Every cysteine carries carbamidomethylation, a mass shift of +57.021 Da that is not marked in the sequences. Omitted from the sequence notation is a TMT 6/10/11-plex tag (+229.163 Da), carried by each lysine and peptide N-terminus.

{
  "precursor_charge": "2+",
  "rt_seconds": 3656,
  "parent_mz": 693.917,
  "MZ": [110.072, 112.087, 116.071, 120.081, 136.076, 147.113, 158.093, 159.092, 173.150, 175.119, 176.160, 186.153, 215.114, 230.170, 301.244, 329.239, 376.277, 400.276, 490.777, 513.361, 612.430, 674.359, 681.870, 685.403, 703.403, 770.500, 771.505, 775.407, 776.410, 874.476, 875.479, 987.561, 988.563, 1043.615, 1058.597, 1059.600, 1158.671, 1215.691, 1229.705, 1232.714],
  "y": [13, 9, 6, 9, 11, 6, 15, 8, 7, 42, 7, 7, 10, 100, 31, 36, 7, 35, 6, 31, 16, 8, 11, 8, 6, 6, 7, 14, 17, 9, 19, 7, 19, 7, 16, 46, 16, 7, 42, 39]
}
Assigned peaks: 175.119 (y1 +R), 674.359 (y8), 775.407 (y9 +T), 874.476 (y10 +V), 987.561 (y11 +L), 1058.597 (y12 +A), 329.239 (b1 +V), 400.276 (b2 +A), 513.361 (b3 +L), 612.430 (b4 +V), 770.500 (b6 +TG), 158.093 (y1-NH3), 215.114 (y2-NH3), 301.244 (a1), 685.403 (precursor-NH3++), 112.087 (immonium R-NH3), 230.170 (cleaved tag)
Call: VALVTGAGSGIGR (99%)
PTMs: only the fixed ones; Molecular formula: C57[13C]4H108N17[15N]O18; Theoretical neutral mass: 1385.8194 Da; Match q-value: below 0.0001; Precursor neutral mass: 1385.819 Da; Residues whose order the peaks leave open: A7-G12

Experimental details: The biological material was derived from Drosophila melanogaster. Conditions of this sample: extract: iPOND streptavidin pull-down of EdU-labelled nascent chromatin; multiplexed conditions: EdU pulse and thymidine chase replicates. Digested with trypsin. Fragmentation used: HCD.